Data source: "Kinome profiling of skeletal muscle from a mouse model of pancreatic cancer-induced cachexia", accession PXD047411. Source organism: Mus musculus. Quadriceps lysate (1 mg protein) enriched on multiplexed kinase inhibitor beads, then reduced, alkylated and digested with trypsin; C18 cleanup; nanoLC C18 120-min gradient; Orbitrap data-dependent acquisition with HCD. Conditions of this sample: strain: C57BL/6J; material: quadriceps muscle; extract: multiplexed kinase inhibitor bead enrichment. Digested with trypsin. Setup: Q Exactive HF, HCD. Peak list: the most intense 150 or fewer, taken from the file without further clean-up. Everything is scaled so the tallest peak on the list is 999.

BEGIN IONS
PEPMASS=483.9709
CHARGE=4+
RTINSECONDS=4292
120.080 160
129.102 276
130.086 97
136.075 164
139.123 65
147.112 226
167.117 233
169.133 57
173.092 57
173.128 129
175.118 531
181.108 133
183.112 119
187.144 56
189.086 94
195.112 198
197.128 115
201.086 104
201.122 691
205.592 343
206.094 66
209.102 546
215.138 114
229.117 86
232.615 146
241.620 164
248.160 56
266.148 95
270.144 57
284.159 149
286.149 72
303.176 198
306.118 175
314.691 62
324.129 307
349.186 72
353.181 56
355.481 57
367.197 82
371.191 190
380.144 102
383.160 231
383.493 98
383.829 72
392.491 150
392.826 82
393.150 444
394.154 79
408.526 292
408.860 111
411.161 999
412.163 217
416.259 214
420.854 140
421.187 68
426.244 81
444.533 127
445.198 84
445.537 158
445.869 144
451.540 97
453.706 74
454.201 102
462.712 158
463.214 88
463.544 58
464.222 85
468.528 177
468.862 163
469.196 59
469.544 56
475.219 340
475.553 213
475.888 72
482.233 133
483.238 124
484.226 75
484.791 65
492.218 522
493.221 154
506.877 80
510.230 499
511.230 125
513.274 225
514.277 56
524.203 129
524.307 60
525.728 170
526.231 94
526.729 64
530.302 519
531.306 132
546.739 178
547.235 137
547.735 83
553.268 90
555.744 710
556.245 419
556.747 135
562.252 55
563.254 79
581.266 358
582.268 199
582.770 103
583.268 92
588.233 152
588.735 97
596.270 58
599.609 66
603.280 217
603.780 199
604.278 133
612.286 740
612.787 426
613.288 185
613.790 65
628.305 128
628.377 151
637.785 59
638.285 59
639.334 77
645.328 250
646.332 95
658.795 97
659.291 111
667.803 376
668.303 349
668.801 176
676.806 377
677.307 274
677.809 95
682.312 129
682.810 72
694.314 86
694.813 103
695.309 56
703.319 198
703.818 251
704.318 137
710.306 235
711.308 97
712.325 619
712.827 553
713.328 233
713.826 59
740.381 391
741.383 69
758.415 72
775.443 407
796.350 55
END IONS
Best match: HADSVAELGEQIDNLQR and a calcium ion in place of two protons (+37.947 Da), position not fixed by the fragments (0.90)
Fragment matches: 411.161 b4; 612.286 y10++; 555.744 y9++; 201.122 int ID-CO; 712.325 y12++; 712.827 y12++ 13C; 209.102 b2; 175.118 y1; 492.218 b5-H2O; 530.302 y4; 510.230 b5; 393.150 b4-H2O; 612.787 y10++ 13C; 556.245 y9++ 13C; 676.806 y11++; 667.803 y11-H2O++; 581.266 b6; 668.303 y11-H2O++ 13C; 324.129 b3; 677.307 y11++ 13C; 703.818 y12-NH3++; 645.328 y5; 710.306 b7; 713.328 y12++ 13C2; 513.274 y4-NH3; 412.163 b4 13C; 603.280 y10-H2O++; 416.259 y3; 582.268 b6 13C; 603.780 y10-H2O++ 13C; 703.319 y12-H2O++; 303.176 y2; 371.191 int AELG; 613.288 y10++ 13C2; 546.739 y9-H2O++; 668.801 y11-H2O++ 13C2; 306.118 b3-H2O; 493.221 b5-H2O 13C; 588.233 b11++; 704.318 y12-NH3++ 13C; 556.747 y9++ 13C2; 482.233 a5; 181.108 a2; 604.278 y10-H2O++ 13C2; 531.306 y4 13C; 682.312 a7; 524.203 b10++; 628.305 y5-NH3; 511.230 b5 13C; 201.086 int AE; 711.308 b7 13C; 588.735 b11++ 13C; 646.332 y5 13C; 677.809 y11++ 13C2; 583.268 b6 13C2; 553.268 a6; 229.117 int ID; 563.254 b6-H2O; 394.154 b4-H2O 13C; 758.415 y6; 286.149 y2-NH3; 613.790 y10++ 13C3; 713.826 y12++ 13C3; 173.092 int AE-CO; 514.277 y4-NH3 13C